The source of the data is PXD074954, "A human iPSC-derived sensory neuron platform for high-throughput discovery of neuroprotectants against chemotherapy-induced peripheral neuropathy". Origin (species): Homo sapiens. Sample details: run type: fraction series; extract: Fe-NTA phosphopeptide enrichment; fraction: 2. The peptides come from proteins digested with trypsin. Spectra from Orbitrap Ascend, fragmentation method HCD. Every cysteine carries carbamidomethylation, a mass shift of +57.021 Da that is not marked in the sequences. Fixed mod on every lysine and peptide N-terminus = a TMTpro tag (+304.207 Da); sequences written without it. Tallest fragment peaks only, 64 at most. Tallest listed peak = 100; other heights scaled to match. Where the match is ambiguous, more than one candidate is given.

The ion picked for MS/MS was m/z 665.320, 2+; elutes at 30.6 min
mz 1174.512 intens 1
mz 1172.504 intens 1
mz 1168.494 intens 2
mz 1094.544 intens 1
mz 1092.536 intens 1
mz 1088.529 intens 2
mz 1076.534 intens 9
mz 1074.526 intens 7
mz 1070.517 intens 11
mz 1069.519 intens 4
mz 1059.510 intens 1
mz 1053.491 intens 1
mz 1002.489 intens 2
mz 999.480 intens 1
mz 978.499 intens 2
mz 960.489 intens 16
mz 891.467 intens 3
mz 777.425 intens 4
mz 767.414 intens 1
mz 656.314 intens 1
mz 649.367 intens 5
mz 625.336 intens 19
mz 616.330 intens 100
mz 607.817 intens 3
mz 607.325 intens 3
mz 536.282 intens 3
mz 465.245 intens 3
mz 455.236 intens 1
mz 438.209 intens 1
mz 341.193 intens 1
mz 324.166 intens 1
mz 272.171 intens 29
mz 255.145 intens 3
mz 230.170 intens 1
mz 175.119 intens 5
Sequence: CALQNS[Phospho]PR
Confidence in the match: 99%
Modifications: phosphorylation on S6; Molecular formula: C45[13C]7H90N15[15N]2O19PS; Theoretical neutral mass: 1328.6233 Da; Intensity explained: 70%; Backbone bonds with an ion: 7 of 7; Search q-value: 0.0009; Species: Homo sapiens; Observed mass: 1328.625 Da
Matched peaks: y1+ (175.119), y2-NH3+ (255.145), y2+ (272.171), y3-H3PO4+ (341.193), y4-H3PO4+ (455.236), b1+ (465.245), b2+ (536.282), precursor-H3PO4++ (616.330), b3+ (649.367), precursor-H2O++ (656.314), y7-H3PO4+ (767.414), b4+ (777.425), b5+ (891.467), b6-H3PO4+ (960.489)